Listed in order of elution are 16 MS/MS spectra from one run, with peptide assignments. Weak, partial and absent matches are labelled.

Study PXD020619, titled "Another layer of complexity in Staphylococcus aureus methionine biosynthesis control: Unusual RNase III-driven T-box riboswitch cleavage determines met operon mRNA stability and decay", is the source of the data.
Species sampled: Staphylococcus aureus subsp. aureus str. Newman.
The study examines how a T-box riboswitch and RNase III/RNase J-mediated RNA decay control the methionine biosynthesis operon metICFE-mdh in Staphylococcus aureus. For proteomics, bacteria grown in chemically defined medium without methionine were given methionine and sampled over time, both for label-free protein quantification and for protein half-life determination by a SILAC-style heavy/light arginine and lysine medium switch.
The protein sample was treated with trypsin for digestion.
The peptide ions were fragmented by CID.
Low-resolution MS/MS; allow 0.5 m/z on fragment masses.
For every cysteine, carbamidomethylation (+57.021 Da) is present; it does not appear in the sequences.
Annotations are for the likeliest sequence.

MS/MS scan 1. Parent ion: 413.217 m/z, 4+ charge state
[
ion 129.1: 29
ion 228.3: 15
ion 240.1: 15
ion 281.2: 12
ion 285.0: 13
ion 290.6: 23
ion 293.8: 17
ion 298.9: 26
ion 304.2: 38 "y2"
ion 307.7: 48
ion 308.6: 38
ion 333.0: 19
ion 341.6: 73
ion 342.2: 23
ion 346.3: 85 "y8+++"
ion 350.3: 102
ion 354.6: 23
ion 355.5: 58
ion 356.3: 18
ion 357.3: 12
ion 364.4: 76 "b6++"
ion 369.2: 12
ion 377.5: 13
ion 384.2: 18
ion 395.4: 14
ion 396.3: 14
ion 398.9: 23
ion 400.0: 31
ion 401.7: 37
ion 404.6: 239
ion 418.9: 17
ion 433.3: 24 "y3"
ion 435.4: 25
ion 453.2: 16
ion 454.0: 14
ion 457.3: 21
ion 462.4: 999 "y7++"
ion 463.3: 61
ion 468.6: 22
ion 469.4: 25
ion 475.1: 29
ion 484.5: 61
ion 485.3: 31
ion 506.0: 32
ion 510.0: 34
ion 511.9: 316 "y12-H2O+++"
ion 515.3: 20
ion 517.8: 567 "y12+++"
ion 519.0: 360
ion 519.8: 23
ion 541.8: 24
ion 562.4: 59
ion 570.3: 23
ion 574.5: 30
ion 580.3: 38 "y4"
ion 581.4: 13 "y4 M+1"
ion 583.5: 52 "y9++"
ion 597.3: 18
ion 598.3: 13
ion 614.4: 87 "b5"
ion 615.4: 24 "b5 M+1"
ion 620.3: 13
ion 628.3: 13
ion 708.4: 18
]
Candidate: VKEQELSQKFEER - secure, 99%

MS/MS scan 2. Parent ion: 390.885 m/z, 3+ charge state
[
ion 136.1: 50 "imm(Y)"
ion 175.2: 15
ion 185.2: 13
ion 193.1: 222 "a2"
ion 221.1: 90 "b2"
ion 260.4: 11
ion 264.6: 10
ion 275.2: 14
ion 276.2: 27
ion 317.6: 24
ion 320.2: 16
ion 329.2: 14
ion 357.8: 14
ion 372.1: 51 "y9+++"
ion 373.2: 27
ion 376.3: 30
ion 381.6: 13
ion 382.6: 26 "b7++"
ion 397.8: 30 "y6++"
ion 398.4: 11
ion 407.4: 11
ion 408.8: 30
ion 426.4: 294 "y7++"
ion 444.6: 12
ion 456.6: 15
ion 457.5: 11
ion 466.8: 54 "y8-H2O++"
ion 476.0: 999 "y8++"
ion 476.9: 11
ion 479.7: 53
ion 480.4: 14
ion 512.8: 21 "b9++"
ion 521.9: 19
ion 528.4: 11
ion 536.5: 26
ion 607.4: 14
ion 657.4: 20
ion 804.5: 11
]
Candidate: GYVGHHLFIK - secure, 99%

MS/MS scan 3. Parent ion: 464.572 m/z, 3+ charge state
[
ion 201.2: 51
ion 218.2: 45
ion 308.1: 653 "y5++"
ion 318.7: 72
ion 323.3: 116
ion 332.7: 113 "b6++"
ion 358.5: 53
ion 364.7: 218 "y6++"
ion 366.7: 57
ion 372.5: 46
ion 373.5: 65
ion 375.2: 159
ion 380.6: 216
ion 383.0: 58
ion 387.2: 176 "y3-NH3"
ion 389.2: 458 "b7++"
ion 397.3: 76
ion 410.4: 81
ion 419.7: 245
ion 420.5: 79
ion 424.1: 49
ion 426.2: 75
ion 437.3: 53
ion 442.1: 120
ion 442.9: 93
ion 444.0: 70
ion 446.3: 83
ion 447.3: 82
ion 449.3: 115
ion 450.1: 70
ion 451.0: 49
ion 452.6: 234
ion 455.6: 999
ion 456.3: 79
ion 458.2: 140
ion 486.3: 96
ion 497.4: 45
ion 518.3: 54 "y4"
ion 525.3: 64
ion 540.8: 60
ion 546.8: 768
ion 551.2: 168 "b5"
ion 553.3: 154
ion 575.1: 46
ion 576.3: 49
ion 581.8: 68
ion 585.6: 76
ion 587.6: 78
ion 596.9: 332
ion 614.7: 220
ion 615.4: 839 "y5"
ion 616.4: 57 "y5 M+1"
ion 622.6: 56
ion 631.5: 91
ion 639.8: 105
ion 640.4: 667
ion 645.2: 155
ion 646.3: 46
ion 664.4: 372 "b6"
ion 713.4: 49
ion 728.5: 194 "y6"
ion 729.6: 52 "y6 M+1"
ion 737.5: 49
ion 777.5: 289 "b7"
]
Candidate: EHANVILPNNDR - secure, 99%

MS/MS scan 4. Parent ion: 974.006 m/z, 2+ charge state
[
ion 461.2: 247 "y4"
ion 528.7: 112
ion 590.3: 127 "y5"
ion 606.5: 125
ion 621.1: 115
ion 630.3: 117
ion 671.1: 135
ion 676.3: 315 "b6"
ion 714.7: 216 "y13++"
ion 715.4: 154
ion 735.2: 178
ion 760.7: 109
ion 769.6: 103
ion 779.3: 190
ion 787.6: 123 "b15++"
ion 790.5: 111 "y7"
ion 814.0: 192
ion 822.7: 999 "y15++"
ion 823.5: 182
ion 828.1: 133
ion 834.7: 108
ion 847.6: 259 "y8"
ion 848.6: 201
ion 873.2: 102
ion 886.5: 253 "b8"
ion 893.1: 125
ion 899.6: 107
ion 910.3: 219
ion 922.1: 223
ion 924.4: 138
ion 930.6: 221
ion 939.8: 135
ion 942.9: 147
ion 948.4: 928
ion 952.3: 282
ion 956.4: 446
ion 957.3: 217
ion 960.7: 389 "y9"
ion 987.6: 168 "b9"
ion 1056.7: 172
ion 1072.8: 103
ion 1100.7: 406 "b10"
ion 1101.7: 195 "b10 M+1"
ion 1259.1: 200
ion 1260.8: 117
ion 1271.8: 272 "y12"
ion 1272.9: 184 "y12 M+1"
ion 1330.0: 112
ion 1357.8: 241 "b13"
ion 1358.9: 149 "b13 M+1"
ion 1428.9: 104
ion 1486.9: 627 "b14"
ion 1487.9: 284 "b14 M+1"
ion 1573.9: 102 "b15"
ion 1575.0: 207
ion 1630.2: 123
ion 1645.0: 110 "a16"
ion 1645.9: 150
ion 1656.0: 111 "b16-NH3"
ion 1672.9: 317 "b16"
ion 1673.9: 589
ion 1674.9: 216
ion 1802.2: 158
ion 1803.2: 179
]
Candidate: TSDSERPLTIGTVESVQK - secure, 99%

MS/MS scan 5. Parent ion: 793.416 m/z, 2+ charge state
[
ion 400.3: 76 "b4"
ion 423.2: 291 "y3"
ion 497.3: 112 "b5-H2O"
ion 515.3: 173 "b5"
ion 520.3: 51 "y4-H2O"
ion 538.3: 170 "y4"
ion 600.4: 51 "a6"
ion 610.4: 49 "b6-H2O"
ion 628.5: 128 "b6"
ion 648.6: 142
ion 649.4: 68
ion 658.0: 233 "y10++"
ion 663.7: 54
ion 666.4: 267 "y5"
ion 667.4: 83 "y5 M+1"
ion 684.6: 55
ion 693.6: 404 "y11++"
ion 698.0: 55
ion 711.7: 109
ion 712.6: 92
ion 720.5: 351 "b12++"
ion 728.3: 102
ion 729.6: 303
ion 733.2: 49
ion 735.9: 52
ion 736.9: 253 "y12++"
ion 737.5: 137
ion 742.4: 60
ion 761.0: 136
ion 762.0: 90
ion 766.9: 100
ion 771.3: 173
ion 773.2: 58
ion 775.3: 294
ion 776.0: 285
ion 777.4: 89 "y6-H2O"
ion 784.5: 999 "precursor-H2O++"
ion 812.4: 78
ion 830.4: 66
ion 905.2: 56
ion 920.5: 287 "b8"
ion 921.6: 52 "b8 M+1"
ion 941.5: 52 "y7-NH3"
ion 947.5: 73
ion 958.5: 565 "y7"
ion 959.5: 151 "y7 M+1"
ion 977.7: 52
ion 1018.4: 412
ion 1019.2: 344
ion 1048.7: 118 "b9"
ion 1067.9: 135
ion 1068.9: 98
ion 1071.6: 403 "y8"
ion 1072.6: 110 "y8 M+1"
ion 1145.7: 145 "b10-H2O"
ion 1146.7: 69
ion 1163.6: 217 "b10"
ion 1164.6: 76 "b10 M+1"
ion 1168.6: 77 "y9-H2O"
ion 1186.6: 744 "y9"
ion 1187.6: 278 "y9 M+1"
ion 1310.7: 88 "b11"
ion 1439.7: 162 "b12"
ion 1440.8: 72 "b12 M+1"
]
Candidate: LSAKDIYEKDFEK - probable, 90%

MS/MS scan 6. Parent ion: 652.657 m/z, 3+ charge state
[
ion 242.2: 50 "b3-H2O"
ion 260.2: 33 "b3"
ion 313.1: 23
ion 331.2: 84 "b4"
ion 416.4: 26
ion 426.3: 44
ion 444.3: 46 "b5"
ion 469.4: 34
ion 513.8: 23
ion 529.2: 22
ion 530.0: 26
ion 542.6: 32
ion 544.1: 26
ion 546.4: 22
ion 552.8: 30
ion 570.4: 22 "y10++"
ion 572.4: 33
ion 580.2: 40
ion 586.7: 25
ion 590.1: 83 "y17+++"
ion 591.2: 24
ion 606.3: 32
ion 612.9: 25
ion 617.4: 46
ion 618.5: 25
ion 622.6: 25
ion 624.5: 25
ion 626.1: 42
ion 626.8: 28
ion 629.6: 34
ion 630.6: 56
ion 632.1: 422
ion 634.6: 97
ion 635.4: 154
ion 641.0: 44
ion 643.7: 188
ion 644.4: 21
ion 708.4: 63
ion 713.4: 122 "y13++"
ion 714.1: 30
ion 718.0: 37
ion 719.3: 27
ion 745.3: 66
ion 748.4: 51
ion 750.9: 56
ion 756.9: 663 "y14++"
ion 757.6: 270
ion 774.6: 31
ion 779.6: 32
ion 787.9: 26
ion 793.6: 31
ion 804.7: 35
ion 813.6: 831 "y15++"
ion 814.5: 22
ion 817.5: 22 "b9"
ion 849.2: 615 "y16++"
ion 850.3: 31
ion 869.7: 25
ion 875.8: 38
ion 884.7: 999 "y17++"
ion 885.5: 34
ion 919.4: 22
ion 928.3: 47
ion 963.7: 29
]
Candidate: TSAAISNTASDVKEYVGDK - secure, 99%

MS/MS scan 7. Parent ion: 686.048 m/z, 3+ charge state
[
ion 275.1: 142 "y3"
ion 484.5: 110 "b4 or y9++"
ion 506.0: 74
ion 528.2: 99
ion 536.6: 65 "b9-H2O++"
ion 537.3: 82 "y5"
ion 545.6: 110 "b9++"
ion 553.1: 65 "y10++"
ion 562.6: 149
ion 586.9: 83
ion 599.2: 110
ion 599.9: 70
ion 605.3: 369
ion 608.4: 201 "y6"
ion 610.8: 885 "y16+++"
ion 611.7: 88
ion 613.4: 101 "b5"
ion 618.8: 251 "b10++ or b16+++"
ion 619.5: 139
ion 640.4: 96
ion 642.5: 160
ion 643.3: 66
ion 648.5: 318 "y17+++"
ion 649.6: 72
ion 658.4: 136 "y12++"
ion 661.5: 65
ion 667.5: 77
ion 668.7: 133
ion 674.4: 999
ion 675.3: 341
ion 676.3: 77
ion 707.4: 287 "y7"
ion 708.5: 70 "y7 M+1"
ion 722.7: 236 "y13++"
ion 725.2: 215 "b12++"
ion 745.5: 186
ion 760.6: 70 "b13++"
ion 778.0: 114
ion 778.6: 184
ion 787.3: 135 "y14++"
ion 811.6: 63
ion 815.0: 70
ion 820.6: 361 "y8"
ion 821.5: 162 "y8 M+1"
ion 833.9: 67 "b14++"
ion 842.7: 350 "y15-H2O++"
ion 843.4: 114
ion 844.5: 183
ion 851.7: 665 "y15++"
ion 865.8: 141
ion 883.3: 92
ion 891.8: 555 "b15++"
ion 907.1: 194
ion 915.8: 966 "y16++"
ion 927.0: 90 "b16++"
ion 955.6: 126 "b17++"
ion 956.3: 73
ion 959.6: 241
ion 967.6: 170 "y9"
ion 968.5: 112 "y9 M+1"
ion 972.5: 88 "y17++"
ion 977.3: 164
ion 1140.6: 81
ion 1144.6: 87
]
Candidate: ILKEEKPNHFLVAFDAGK - secure, 99%

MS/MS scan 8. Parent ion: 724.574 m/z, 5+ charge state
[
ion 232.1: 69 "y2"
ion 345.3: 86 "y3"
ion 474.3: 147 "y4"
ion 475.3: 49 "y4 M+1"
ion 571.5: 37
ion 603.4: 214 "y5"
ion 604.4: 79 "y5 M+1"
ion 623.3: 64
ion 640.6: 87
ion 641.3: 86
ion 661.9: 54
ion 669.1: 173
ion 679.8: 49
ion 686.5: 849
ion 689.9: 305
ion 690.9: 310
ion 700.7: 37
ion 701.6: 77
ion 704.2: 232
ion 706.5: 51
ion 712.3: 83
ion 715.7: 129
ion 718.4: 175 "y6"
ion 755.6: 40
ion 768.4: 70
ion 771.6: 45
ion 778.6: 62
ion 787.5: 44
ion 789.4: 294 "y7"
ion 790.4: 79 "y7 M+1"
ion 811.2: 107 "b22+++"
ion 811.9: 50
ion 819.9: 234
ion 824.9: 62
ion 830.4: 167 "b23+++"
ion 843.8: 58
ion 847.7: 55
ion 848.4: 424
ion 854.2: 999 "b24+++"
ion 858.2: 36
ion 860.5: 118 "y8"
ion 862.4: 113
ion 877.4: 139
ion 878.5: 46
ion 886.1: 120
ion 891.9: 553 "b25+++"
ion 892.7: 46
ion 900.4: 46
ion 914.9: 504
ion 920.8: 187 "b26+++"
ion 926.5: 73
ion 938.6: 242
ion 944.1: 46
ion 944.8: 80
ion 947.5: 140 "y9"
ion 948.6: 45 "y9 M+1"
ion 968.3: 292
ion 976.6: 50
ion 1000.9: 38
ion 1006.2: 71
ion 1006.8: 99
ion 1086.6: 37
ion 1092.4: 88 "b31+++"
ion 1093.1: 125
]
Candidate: VAVEALHENSQKVENKNEIAQVGAISAADEEIGR - probable, 90%

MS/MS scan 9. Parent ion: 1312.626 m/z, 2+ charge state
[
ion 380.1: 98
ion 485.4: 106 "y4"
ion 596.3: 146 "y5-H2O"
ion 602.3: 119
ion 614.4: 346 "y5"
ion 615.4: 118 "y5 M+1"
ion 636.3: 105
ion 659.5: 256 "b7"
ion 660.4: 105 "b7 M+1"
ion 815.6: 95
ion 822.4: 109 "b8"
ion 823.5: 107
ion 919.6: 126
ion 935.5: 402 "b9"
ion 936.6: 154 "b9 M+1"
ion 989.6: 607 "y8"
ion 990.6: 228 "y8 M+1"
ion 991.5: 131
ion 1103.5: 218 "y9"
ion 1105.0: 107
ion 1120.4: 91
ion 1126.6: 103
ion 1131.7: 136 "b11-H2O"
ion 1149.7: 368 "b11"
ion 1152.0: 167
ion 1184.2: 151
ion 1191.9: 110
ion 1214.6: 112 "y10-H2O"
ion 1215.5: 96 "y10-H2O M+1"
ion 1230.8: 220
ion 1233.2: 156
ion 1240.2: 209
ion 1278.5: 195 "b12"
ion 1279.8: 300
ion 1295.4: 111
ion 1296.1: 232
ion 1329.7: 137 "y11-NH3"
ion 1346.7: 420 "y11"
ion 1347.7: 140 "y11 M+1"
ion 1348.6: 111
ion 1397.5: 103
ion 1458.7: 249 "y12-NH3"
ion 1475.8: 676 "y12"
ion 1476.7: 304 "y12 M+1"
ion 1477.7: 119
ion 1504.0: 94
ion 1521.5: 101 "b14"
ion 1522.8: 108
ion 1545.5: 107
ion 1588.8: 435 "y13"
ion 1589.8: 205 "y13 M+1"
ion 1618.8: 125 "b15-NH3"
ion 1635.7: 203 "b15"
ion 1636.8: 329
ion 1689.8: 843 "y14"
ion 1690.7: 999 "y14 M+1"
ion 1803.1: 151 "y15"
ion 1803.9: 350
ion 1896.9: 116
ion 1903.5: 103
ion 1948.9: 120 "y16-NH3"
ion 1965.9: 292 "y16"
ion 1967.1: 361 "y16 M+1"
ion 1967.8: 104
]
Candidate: TGKAEGDYITLENENPYDEQPLK - secure, 99%

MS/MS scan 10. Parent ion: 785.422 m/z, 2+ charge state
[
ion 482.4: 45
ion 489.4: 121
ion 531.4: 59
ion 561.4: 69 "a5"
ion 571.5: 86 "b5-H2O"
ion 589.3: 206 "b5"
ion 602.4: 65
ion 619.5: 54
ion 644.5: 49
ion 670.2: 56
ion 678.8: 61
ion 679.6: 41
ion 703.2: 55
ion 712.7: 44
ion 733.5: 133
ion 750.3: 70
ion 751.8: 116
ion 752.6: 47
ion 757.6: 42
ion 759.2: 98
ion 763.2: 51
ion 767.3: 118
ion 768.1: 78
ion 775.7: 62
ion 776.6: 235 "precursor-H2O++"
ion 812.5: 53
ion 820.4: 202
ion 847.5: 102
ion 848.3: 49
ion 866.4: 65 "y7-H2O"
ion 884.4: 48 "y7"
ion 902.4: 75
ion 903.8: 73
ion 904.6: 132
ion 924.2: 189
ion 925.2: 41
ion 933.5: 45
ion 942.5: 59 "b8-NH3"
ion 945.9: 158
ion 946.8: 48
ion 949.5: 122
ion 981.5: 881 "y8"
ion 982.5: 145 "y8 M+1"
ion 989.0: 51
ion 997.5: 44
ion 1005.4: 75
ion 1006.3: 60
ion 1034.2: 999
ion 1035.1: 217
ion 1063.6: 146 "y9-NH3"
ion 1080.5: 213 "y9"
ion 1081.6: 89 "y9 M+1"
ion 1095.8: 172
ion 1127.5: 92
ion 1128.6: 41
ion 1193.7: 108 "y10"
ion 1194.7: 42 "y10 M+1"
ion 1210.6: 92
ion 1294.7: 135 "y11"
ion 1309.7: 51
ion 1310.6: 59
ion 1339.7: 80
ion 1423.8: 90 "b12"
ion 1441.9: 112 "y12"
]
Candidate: KFTIVPSWETYAK - secure, 99%

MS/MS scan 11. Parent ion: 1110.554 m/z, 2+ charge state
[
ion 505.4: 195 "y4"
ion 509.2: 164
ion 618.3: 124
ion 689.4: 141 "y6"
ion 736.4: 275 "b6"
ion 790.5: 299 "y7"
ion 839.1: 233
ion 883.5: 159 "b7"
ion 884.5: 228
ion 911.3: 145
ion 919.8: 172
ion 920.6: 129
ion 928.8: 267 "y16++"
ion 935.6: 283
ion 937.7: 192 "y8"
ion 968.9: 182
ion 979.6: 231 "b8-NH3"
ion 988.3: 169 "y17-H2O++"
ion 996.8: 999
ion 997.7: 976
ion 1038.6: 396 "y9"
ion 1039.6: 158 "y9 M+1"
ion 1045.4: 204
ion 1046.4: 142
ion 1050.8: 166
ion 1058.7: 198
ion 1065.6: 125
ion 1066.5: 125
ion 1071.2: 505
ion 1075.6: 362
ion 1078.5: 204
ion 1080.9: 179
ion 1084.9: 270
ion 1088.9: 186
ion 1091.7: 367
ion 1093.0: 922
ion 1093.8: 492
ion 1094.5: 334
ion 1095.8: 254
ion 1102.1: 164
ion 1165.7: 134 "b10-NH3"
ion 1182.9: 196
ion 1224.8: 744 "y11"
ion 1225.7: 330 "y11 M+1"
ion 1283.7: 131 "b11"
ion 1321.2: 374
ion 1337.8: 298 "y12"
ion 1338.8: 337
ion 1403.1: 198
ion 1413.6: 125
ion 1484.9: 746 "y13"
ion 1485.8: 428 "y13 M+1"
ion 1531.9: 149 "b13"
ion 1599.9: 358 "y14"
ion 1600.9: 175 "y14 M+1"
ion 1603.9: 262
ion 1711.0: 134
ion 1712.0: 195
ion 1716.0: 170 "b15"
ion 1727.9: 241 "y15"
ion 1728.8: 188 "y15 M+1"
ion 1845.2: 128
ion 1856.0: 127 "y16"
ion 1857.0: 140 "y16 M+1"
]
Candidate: LNHQQDFIDATFTALKSDR - secure, 99%

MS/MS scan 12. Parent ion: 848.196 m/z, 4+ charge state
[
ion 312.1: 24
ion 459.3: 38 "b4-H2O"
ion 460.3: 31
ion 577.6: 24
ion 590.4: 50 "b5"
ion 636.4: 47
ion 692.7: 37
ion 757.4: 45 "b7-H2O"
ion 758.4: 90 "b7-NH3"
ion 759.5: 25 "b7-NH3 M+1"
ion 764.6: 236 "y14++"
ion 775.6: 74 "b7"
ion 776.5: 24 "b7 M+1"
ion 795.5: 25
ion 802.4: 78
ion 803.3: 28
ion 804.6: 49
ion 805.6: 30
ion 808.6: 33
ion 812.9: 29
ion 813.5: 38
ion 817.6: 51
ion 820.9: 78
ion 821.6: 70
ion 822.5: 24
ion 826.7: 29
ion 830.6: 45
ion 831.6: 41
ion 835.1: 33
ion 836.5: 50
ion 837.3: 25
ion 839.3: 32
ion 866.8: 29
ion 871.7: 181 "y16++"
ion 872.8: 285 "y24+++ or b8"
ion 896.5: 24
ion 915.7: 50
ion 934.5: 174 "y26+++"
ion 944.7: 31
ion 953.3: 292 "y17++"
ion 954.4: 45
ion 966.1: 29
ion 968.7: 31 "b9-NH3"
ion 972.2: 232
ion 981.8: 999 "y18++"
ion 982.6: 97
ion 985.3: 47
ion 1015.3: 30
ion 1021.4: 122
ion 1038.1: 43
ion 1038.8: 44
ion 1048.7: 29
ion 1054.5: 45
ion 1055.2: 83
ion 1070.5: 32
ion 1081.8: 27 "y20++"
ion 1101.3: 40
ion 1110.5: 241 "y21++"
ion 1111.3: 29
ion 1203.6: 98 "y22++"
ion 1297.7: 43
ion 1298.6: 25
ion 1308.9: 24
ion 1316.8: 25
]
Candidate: NNTFIGQPLWGSIGYTLPATLGSQLADKDRR - probable, 90%

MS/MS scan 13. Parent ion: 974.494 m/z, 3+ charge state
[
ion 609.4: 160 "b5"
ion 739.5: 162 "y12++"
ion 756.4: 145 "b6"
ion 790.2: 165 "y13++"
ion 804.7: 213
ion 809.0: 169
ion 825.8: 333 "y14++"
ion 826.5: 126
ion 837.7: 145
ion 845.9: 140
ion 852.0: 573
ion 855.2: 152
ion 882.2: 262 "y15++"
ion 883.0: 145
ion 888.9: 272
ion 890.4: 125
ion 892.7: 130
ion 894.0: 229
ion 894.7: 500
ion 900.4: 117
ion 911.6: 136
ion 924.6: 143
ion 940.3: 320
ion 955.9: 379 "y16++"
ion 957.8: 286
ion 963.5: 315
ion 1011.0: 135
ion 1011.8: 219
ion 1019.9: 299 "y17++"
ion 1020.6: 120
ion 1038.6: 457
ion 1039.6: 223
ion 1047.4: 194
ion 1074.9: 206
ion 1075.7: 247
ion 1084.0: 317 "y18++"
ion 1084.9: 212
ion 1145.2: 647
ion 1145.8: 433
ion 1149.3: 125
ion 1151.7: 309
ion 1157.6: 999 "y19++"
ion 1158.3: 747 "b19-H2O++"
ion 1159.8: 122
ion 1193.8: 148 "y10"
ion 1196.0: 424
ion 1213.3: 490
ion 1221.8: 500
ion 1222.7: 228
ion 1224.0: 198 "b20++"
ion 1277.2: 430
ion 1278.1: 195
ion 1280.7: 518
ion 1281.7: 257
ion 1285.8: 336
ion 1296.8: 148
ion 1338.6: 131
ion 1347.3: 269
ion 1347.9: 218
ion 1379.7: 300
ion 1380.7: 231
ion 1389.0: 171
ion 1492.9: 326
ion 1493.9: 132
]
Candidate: [Gln->pyro-Glu]-QIQQQFQQFLATHFPEHQLLAEEK - favoured, 80%; or other - outside chance, 20%

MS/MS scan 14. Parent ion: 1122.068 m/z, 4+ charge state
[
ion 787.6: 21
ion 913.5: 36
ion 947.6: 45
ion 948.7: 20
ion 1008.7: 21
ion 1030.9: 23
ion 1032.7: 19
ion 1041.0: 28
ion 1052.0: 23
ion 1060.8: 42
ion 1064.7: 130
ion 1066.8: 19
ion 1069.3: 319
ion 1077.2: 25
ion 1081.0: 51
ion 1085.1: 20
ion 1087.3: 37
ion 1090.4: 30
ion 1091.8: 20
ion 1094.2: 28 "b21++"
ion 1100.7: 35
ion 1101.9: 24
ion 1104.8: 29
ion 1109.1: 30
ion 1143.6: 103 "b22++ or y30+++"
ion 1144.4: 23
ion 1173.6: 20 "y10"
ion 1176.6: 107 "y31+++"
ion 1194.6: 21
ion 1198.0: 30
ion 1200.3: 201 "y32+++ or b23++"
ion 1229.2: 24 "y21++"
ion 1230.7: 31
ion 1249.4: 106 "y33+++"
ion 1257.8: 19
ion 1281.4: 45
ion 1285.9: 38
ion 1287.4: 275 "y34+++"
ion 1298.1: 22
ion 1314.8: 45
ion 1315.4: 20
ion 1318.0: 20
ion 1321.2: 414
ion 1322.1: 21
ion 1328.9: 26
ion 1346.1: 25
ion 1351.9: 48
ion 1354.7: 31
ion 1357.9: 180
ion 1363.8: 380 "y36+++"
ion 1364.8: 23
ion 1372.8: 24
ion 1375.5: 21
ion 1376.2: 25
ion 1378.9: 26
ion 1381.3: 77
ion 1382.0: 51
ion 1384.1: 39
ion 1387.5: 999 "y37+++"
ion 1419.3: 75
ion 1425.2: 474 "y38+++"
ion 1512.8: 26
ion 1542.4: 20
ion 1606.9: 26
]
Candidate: NVIAQTNFAVSTSETRPVLTGVNWLIQENELICTATDSHR - probable, 90%

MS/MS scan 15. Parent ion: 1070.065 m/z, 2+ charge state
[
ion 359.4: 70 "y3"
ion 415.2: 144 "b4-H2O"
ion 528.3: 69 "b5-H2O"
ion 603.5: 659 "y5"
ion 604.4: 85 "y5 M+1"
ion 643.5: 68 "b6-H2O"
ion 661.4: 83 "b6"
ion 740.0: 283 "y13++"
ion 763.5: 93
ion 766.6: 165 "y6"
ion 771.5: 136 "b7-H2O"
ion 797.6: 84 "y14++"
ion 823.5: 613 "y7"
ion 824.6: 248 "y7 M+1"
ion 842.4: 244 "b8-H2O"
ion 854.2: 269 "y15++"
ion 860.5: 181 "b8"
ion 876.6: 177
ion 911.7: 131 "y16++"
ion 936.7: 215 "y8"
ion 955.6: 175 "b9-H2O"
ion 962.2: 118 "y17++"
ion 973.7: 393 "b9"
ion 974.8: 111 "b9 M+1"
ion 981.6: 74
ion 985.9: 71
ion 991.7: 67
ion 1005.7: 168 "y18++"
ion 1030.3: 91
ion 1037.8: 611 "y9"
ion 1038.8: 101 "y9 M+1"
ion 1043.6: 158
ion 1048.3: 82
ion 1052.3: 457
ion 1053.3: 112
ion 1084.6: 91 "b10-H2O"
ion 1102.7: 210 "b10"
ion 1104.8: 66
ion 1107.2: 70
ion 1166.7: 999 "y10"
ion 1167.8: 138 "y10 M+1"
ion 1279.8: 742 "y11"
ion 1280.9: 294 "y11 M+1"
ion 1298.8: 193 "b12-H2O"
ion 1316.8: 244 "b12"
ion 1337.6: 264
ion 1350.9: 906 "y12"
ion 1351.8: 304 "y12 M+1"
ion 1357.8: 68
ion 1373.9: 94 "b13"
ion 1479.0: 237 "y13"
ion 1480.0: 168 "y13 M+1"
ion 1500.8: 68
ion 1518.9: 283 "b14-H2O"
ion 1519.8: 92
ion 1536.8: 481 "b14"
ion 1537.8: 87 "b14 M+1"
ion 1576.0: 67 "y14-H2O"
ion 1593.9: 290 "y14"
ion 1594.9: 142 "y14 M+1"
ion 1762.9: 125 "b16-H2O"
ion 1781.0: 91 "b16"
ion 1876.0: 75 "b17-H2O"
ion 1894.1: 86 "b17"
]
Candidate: ESTDIDKAIETLGYPFIVK - secure, 99%

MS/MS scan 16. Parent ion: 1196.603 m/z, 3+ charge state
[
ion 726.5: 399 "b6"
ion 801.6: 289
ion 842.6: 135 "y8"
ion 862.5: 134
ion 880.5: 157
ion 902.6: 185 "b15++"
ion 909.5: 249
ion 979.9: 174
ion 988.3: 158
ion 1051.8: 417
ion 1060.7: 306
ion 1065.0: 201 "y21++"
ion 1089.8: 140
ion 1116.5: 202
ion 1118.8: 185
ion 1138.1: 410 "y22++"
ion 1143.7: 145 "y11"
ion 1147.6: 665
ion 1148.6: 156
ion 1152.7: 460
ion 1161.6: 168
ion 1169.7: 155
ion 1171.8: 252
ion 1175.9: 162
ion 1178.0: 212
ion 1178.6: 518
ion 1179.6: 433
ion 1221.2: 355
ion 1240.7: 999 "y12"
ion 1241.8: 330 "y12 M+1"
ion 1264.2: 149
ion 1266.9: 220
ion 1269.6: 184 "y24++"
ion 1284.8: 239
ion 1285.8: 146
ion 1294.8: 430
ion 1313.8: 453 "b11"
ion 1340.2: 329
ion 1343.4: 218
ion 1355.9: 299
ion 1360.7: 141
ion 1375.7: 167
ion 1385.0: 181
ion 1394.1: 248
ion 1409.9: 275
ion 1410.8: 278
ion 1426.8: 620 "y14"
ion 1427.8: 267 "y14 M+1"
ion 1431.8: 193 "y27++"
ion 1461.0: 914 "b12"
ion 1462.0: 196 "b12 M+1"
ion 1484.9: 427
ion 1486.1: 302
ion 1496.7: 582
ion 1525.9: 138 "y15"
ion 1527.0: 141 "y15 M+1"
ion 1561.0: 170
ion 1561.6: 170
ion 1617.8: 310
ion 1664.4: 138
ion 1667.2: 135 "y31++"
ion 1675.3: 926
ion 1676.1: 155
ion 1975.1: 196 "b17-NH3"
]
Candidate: VREILDLPDYVFPVFGMAVGEPADDENGAAKPR - probable, 90%